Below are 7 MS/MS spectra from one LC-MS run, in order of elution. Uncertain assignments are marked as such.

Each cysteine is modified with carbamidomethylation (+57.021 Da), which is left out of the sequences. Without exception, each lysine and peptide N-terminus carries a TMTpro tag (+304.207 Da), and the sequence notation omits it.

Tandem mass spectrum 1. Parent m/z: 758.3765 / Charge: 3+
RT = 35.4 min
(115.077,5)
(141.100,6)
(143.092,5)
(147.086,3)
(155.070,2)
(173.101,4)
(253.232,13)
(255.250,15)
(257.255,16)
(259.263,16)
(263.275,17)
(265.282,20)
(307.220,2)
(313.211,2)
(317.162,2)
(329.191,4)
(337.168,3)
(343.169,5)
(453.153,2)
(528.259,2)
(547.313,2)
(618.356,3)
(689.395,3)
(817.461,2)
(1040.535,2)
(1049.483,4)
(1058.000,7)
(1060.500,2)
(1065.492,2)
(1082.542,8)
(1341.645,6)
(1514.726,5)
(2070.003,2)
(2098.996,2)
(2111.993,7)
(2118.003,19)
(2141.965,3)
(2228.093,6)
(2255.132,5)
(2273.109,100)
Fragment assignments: 2273.109: p | 1082.542: y11 | 1341.645: y14 | 329.191: y3 | 618.356: b4 | 689.395: b5 | 817.461: b6 | 547.313: b3 | 1065.492: y11-17 | 2098.996: b20
Suggested sequence: GGQAAQDTGTPAGGGEERPGR
Confidence: highly likely
Chemical formula: C85[13C]7H150N30[15N]2O35
Calculated mass: 2272.1117 Da
Precursor error: -1.8 ppm
Bond coverage: 8 of 20
Protein's organism: Cricetulus griseus

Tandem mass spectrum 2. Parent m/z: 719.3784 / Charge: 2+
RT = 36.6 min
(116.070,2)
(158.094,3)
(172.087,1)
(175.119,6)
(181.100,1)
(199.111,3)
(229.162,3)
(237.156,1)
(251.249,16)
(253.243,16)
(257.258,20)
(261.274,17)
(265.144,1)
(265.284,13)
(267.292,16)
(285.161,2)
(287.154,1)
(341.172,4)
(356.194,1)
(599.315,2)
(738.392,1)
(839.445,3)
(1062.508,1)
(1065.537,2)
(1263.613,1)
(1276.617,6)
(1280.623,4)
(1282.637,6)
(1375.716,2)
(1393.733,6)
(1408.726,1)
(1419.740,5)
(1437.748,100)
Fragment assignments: 1437.748: p | 175.119: y1 | 158.094: y1-17 | 839.445: b6 | 1065.537: b8 | 599.315: y5 | 356.194: y3-17 | 738.392: b5 | 1062.508: y10
Suggested sequence: ASSTSTPEPTR
Confidence: highly likely
Chemical formula: C53[13C]7H101N15[15N]2O23
Calculated mass: 1436.7432 Da
Precursor error: -0.6 ppm
Bond coverage: 5 of 10

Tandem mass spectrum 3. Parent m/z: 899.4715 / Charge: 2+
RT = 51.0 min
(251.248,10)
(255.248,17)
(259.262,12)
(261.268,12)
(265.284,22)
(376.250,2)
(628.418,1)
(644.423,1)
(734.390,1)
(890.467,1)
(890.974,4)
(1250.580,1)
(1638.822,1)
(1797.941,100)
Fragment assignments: 1797.941: p | 890.974: p-17^2 | 376.250: b1 | 1250.580: b10 | 890.467: p-18^2
Suggested sequence: ANEDTSSGSPPK
Confidence: about even

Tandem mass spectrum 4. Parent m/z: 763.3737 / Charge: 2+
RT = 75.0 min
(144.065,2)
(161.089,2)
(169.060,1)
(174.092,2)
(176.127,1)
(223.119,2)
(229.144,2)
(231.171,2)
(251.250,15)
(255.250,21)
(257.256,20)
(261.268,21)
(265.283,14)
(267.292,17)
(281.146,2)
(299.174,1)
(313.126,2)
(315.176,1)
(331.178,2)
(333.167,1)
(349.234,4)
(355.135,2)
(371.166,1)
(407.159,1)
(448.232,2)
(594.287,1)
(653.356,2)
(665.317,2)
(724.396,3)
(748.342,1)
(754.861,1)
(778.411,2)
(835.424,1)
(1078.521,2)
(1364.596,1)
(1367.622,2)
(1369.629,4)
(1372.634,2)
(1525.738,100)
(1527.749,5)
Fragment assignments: 1525.738: p | 448.232: y3 | 1078.521: b7 | 665.317: b3 | 778.411: b4 | 594.287: b2 | 835.424: b5 | 748.342: y6 | 754.861: p-17^2
Suggested sequence: ECALGQDLCR
Confidence: highly likely
Chemical formula: C55[13C]7H105N17[15N]2O21S2
Calculated mass: 1524.7349 Da
Precursor error: -1.4 ppm
Bond coverage: 5 of 9

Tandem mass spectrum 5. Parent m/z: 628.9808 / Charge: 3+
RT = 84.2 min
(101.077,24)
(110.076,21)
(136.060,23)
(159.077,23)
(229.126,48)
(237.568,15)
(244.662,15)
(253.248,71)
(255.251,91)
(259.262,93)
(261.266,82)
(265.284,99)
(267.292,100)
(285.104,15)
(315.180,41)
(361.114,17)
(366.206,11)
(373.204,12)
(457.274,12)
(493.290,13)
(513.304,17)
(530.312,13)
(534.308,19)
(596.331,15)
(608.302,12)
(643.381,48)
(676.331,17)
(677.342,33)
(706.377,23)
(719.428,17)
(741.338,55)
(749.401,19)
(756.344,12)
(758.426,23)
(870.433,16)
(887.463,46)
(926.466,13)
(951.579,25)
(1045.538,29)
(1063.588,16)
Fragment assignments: 741.338: b4 | 643.381: y5 | 887.463: y7 | 1045.538: y9 | 758.426: y6 | 870.433: y7-17 | 530.312: y4 | 608.302: b3-18
Suggested sequence: SM[Oxidation]SDVSAEDIQNLR
Confidence: highly likely
Chemical formula: C70[13C]7H130N20[15N]2O30S
Calculated mass: 1883.9219 Da
Precursor error: -0.7 ppm
Bond coverage: 6 of 13

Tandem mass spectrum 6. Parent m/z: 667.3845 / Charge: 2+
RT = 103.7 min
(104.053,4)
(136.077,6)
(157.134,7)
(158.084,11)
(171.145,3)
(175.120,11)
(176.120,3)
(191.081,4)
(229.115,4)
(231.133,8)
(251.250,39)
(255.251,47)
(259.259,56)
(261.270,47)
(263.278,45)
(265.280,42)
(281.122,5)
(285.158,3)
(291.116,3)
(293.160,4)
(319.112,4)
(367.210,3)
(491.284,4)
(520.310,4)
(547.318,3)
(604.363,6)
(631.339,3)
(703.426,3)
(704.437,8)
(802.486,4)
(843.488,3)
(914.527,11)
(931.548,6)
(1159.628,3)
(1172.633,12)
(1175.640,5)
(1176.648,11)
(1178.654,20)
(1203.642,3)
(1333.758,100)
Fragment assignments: 1333.758: p | 175.120: y1 | 914.527: y8 | 604.363: b3 | 931.548: b6 | 802.486: b5 | 491.284: b2 | 703.426: b4 | 843.488: y7 | 631.339: y5
Suggested sequence: DAIVVELDR
Confidence: highly likely
Chemical formula: C52[13C]7H101N13[15N]2O19
Calculated mass: 1332.7574 Da
Precursor error: -2.2 ppm
Bond coverage: 7 of 8

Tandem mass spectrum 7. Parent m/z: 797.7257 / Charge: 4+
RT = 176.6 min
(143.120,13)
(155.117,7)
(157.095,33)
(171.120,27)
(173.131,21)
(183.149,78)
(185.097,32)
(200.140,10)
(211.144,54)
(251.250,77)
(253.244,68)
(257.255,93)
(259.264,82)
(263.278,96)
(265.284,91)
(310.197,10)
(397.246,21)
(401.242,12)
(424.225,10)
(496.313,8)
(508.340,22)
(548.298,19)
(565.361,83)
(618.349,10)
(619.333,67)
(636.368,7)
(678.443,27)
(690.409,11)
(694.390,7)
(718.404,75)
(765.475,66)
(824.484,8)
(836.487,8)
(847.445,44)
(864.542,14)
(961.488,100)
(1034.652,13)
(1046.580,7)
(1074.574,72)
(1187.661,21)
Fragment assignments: 961.488: b6 | 565.361: y3 | 183.149: PL-28 internal | 718.404: b4 | 1074.574: b7 | 619.333: b3 | 765.475: y5 | 211.144: PL internal | 847.445: b5 | 678.443: y4 | 508.340: y2 | 397.246: SPLV internal | 1187.661: b8 | 548.298: b2 | 864.542: y6 | 1034.652: y8 | 690.409: a4 | 1046.580: a7
Suggested sequence: DQAVENILLSPLVVASSLGLVSLGGK
Confidence: almost certain
Chemical formula: C131[13C]14H249N31[15N]4O43
Calculated mass: 3186.8725 Da
Precursor error: +0.4 ppm
Bond coverage: 13 of 25

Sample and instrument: The specimen is from Cricetulus griseus. Recorded for this sample: run type: fraction series; strain: CHO-K1 GS; material: cells; extract: tryptic peptides, high pH reversed-phase fraction; fraction: fraction 1. Peptides were generated by digestion with trypsin. Spectra from timsTOF Pro.